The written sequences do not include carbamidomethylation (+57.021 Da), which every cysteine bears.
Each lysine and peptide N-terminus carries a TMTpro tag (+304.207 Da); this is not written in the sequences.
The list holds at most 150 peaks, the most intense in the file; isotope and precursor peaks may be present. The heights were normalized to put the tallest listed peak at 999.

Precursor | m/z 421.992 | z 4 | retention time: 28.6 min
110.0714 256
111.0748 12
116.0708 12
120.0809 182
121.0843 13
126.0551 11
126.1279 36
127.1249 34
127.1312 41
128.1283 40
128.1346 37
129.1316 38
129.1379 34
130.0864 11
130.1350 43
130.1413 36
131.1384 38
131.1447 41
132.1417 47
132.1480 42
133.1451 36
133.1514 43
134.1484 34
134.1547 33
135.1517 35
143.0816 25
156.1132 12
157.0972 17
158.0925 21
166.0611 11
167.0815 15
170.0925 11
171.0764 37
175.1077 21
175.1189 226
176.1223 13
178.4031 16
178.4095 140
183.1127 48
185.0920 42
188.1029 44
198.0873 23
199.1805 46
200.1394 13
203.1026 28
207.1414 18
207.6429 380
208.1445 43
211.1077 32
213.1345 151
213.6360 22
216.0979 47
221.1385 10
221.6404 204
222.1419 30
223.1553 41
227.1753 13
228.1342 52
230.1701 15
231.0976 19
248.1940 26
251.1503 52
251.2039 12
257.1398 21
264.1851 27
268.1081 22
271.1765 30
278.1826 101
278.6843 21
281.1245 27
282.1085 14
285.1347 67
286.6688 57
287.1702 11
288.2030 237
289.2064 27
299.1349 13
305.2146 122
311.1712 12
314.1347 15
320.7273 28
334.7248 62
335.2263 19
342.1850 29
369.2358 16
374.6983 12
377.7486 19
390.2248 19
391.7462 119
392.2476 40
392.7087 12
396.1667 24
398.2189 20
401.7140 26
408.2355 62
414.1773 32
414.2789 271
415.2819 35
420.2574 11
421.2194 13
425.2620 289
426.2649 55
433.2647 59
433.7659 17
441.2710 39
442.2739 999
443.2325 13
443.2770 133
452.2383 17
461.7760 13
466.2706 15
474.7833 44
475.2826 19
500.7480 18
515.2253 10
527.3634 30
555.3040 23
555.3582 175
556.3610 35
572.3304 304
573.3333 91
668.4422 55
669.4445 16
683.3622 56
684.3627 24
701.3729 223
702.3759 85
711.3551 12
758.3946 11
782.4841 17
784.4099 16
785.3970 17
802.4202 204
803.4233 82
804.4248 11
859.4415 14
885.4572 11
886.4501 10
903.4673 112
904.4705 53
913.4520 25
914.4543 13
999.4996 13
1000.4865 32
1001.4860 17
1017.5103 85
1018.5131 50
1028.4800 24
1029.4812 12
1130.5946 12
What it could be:
- HILNTTEFHLR (prob. 99%)
Elemental formula: C70[13C]7H122N20[15N]2O20
Theoretical neutral mass: 1683.9381 Da
Explained intensity: 84%
Bonds covered: 10 of 10
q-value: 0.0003
Species: Homo sapiens
Neutral mass: 1683.939 Da
What each peak is: 110.0714 [imm(H)]; 111.0748 [imm(H) isotope]; 120.0809 [imm(F)]; 121.0843 [imm(F) isotope]; 126.1279 [tag reporter]; 127.1249 [tag reporter]; 127.1312 [tag reporter]; 128.1283 [tag reporter]; 128.1346 [tag reporter]; 129.1316 [tag reporter]; 129.1379 [tag reporter]; 130.1350 [tag reporter]; 130.1413 [tag reporter]; 131.1384 [tag reporter]; 131.1447 [tag reporter]; 132.1417 [tag reporter]; 132.1480 [tag reporter]; 133.1451 [tag reporter]; 133.1514 [tag reporter]; 134.1484 [tag reporter]; 134.1547 [tag reporter]; 135.1517 [tag reporter]; 158.0925 [y1-NH3]; 175.1077 [int. TT-CO]; 175.1189 [y1]; 176.1223 [y1 isotope]; 185.0920 [int. TT-H2O]; 188.1029 [int. NT-CO]; 198.0873 [int. NT-H2O]; 199.1805 [int. IL-CO]; 200.1394 [int. LN-CO]; 203.1026 [int. TT]; 213.1345 [y3 2+]; 213.6360 [y3 2+ isotope]; 216.0979 [int. NT]; 221.6404 [b1 2+]; 222.1419 [b1 2+ isotope]; 223.1553 [int. HL-CO]; 227.1753 [int. IL]; 228.1342 [int. LN]; 231.0976 [int. TE]; 251.1503 [int. HL]; 257.1398 [int. FH-CO]; 271.1765 [y2-NH3]; 278.1826 [b2 2+]; 278.6843 [b2 2+ isotope]; 285.1347 [int. FH]; 286.6688 [y4 2+]; 287.1702 [y4 2+ isotope]; 288.2030 [y2]; 289.2064 [y2 isotope]; 305.2146 [whole tag]; 334.7248 [b3 2+]; 335.2263 [b3 2+ isotope]; 342.1850 [y5-H2O 2+]; 391.7462 [b4 2+]; 392.2476 [b4 2+ isotope]; 392.7087 [y6-H2O 2+]; 396.1667 [int. EFH-H2O]; 398.2189 [int. FHL]; 401.7140 [y6 2+]; 408.2355 [y3-NH3]; 414.1773 [int. EFH]; 414.2789 [a1]; 415.2819 [a1 isotope]; 425.2620 [y3]; 426.2649 [y3 isotope]; 433.2647 [b5-H2O 2+]; 433.7659 [b5-H2O 2+ isotope]; 442.2739 [b1]; 443.2325 [y7-H2O 2+]; 443.2770 [b1 isotope]; 452.2383 [y7 2+]; 500.7480 [y8-NH3 2+]; 515.2253 [int. TEFH]; 527.3634 [a2]; 555.3040 [y4-NH3]; 555.3582 [b2]; 556.3610 [b2 isotope]; 572.3304 [y4]; 573.3333 [y4 isotope]; 668.4422 [b3]; 669.4445 [b3 isotope]; 683.3622 [y5-H2O]; 684.3627 [y5-H2O isotope]; 701.3729 [y5]; 702.3759 [y5 isotope]; 782.4841 [b4]; 784.4099 [y6-H2O]; 785.3970 [y6-NH3]; 802.4202 [y6]; 803.4233 [y6 isotope]; 804.4248 [y6 2nd isotope]; 885.4572 [y7-H2O]; 903.4673 [y7]; 904.4705 [y7 isotope]; 999.4996 [y8-H2O]; 1000.4865 [y8-NH3]; 1001.4860 [y8-NH3 isotope]; 1017.5103 [y8]; 1018.5131 [y8 isotope]; 1130.5946 [y9]

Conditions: Sample: Homo sapiens. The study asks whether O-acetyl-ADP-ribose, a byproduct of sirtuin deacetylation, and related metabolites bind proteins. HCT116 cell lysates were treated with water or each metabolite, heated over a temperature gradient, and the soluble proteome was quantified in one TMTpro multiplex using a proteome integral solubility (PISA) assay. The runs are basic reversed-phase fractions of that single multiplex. Recorded for this sample: strain: HCT116; material: cell lysate; extract: soluble fraction after 48-58 °C heat gradient; multiplexed treatments: water control, O-acetyl-ADP-ribose, ADP-ribose, nicotinamide, NAD, AMP (1 mM each). The digestion used trypsin. Measured on Orbitrap Fusion Lumos (HCD).